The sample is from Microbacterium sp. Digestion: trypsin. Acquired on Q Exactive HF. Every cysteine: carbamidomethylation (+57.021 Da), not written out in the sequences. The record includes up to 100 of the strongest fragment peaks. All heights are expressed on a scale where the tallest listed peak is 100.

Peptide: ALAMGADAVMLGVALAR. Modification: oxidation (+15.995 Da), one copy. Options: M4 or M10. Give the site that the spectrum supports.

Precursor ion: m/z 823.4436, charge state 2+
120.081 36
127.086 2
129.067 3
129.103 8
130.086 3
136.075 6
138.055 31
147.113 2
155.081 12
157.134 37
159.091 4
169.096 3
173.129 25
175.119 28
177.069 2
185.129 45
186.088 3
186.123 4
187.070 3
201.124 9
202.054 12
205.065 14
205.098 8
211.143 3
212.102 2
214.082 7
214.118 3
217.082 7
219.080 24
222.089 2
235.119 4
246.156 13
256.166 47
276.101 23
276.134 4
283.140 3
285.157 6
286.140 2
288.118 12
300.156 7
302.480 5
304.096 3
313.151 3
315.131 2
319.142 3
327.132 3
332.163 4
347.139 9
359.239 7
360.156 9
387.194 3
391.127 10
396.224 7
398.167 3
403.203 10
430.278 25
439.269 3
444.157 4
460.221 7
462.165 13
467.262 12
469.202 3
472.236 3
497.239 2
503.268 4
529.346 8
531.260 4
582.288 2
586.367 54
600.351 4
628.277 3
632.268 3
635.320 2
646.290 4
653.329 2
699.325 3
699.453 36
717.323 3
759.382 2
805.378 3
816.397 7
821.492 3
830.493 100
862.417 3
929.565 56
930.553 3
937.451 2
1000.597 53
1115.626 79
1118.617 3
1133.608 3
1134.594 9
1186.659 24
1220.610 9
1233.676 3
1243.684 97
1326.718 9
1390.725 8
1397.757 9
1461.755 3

The site is M4: ALAM(+15.99)GADAVMLGVALAR. y8 at 830.493, y11 at 1115.626 and y13 at 1243.684 can be explained by M4 but not by M10.

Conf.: confident
Explained peaks: 129.067 internal-GA, 157.134 a2, 175.119 y1, 177.069 internal-M(+15.99)G-CO, 185.129 b2, 187.070 internal-AD, 205.065 internal-M(+15.99)G, 219.080 internal-AM(+15.99), 246.156 y2, 256.166 b3, 276.101 internal-AM(+15.99)G, 286.140 internal-DAV, 315.131 internal-GADA, 332.163 internal-LAM(+15.99), 347.139 internal-AM(+15.99)GA, 359.239 y3, 391.127 internal-M(+15.99)GAD, 396.224 b5-CH4SO, 403.203 b4, 430.278 y4, 460.221 b5, 467.262 b6-CH4SO, 503.268 a6, 529.346 y5, 531.260 b6, 582.288 b7-CH4SO, 586.367 y6, 628.277 b7-H2O, 646.290 b7, 653.329 b8-CH4SO, 699.453 y7, 717.323 b8, 816.397 b9, 830.493 y8, 929.565 y9, 1000.597 y10, 1115.626 y11, 1186.659 y12, 1243.684 y13, 1326.718 y14-CH4SO, 1390.725 y14, 1397.757 y15-CH4SO, 1461.755 y15